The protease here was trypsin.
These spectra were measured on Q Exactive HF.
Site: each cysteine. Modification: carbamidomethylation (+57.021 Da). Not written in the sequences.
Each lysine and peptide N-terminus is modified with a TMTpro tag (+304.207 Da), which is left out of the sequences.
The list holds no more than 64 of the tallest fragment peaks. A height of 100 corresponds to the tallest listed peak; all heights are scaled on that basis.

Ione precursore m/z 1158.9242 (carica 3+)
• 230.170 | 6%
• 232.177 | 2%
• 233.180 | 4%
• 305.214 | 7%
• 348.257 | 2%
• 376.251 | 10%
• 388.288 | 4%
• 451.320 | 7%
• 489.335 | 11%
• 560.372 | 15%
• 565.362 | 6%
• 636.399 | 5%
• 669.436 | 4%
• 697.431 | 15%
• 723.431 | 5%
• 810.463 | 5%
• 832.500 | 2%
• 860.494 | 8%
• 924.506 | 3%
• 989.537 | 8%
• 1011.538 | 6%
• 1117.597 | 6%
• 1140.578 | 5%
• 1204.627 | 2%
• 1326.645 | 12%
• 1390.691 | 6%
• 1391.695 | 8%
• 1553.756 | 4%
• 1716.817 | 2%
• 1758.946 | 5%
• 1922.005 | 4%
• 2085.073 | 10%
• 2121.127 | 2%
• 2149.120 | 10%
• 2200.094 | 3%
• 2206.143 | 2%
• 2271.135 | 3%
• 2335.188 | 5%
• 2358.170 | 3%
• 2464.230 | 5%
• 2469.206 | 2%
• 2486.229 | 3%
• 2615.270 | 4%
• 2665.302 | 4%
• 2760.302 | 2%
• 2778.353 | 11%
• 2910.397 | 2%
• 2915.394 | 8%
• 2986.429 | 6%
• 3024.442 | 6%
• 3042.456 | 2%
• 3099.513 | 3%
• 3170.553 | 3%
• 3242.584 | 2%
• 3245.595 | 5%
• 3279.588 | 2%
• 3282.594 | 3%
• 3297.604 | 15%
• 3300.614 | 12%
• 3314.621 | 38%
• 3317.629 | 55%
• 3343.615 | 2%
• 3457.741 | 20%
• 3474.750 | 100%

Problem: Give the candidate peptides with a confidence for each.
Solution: AIAHYEQSADYYKGEESNSSANK 0.99

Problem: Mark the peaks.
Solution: [(305.214, "whole tag"), (348.257, "a1"), (376.251, "b1"), (451.320, "y1"), (489.335, "b2"), (560.372, "b3"), (565.362, "y2"), (636.399, "y3"), (669.436, "a4"), (697.431, "b4"), (723.431, "y4"), (810.463, "y5"), (832.500, "a5"), (860.494, "b5"), (924.506, "y6"), (989.537, "b6"), (1011.538, "y7"), (1117.597, "b7"), (1140.578, "y8"), (1204.627, "b8"), (1326.645, "y10"), (1390.691, "b10"), (1391.695, "b10 13C"), (1553.756, "b11"), (1716.817, "b12"), (1758.946, "y11"), (1922.005, "y12"), (2085.073, "y13"), (2121.127, "a13"), (2149.120, "b13"), (2200.094, "y14"), (2206.143, "b14"), (2271.135, "y15"), (2335.188, "b15"), (2358.170, "y16"), (2464.230, "b16"), (2469.206, "y17-NH3"), (2486.229, "y17"), (2615.270, "y18"), (2665.302, "b18"), (2760.302, "y19-H2O"), (2778.353, "y19"), (2910.397, "b21"), (2915.394, "y20"), (2986.429, "y21"), (3024.442, "b22"), (3099.513, "y22"), (3474.750, "precursor")]

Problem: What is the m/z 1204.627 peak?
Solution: The identity of the m/z 1204.627 peak is b8: the first 8 residues (AIAHYEQS), charge 1+.

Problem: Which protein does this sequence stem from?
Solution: Alpha-soluble NSF attachment protein (Napa, P54921), residues 141 to 163.